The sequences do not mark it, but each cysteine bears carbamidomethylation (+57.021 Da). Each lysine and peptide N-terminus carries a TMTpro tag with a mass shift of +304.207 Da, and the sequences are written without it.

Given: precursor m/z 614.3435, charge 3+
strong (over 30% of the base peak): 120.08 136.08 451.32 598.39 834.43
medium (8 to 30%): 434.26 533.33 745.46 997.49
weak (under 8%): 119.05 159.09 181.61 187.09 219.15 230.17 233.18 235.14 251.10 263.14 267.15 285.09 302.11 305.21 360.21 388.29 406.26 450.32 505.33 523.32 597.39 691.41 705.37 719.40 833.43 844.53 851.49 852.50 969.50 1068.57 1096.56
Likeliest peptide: EVWDYVFFK - 99%
Elemental formula: C79[13C]14H131N13[15N]4O21; Calculated monoisotopic mass: 1840.0057 Da; Cleavages seen: 8 of 8; Source protein: Leucine--tRNA ligase, cytoplasmic (LARS1, Q9P2J5); Position in protein: 633-641; Measured neutral mass: 1840.009 Da; Stretches of unproven order: none
Fragment matches: y1 +K (451.32), y2 +F (598.39), y3 +F (745.46), y4 +V (844.53), b1 +E (434.26), b2 +V (533.33), b3 +W (719.40), b4 +D (834.43), b5 +Y (997.49), b6 +V (1096.56), a1 (406.26), a2 (505.33), a3 (691.41), a5 (969.50), a6 (1068.57), internal-YV-CO (235.14), internal-YV (263.14), internal-WD (302.11), immonium F (120.08), immonium Y (136.08), immonium W (159.09), cleaved tag (305.21)

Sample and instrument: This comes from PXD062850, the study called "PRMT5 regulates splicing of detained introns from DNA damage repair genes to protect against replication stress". Source species: Homo sapiens. Sample conditions: material: Merkel cell carcinoma cells. The proteins had been digested by trypsin. Setup: Orbitrap Eclipse, HCD.